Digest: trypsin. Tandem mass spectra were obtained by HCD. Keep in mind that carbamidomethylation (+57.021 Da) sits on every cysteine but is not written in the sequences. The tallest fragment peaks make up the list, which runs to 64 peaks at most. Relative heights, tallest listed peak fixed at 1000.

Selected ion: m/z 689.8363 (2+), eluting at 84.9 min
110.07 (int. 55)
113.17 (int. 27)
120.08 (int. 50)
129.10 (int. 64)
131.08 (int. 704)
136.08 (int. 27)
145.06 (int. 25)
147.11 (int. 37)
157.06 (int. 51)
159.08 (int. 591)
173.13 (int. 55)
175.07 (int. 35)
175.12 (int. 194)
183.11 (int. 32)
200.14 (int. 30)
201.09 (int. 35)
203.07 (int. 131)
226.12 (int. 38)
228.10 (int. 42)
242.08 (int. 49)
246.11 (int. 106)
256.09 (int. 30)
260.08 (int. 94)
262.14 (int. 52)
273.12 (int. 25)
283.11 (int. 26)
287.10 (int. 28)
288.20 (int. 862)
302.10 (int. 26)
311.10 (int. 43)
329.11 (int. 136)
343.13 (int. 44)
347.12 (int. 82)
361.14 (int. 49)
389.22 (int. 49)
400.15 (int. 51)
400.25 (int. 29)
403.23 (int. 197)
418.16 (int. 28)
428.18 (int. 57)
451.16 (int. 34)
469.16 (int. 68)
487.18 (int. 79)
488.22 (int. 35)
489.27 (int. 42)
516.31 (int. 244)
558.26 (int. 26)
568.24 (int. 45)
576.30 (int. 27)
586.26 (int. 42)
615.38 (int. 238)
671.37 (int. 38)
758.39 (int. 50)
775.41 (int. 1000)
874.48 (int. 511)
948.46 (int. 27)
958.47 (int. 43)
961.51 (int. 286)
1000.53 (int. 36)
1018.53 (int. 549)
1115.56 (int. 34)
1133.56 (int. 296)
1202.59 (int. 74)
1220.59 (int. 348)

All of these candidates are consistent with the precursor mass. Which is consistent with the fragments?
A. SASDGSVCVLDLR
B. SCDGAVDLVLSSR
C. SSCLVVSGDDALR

The peptide is SASDGSVCVLDLR (A). A count of matched b and y ions gives 15 for A, 1 for B and 3 for C.

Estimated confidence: 99%
Peak labels:
- 131.08: a2
- 145.06: GS internal
- 159.08: b2
- 175.07: SD-CO internal
- 175.12: y1
- 203.07: SD internal
- 228.10: b3-H2O
- 246.11: b3
- 288.20: y2
- 343.13: b4-H2O
- 347.12: SDGS internal
- 361.14: b4
- 400.15: b5-H2O
- 403.23: y3
- 418.16: b5
- 487.18: b6-H2O
- 488.22: CVLD internal
- 516.31: y4
- 615.38: y5
- 758.39: y6-NH3
- 775.41: y6
- 874.48: y7
- 961.51: y8
- 1000.53: y9-H2O
- 1018.53: y9
- 1115.56: y10-H2O
- 1133.56: y10
- 1202.59: y11-H2O
- 1220.59: y11